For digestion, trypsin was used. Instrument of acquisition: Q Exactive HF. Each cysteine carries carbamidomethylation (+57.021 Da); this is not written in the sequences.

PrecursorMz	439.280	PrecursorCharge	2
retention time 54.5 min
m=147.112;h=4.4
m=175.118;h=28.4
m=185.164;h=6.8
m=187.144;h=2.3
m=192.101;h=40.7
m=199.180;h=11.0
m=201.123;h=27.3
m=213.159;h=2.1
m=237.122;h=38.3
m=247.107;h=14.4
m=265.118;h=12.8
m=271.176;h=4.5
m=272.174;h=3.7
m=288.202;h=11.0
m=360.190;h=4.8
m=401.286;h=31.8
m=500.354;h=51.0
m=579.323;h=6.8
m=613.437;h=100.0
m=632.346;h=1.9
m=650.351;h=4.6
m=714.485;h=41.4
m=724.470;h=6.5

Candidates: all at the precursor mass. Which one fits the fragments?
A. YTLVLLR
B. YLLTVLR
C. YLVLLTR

A

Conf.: near certain
Peak labels: 175.12 (y1+) | 185.16 (int LV-CO) | 213.16 (int LV) | 237.12 (a2+) | 247.11 (b2-H2O+) | 265.12 (b2+) | 271.18 (y2-NH3+) | 288.20 (y2+) | 360.19 (b3-H2O+) | 401.29 (y3+) | 500.35 (y4+) | 613.44 (y5+) | 714.49 (y6+)